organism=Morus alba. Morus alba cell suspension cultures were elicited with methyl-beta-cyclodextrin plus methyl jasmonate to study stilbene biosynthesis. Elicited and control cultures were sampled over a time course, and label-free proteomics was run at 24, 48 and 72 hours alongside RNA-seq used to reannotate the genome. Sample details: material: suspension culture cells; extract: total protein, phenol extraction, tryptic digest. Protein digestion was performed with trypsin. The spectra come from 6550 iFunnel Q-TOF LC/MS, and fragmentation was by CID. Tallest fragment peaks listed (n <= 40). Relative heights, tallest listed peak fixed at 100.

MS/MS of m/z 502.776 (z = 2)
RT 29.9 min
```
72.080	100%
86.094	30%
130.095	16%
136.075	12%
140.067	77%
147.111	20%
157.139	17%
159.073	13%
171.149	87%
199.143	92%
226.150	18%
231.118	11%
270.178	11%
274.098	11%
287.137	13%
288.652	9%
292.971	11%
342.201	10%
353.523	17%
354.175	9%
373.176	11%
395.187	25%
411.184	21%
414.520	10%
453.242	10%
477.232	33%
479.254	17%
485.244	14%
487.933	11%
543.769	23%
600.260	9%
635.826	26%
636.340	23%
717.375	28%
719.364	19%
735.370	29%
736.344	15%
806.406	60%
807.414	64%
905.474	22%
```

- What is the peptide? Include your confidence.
  VVASQMEIK
Estimated confidence: 0.95

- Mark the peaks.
  72.080: immonium V, 86.094: immonium L/I, 147.111: y1, 171.149: a2, 199.143: b2, 270.178: b3, 453.242: y8++, 735.370: y6, 806.406: y7, 905.474: y8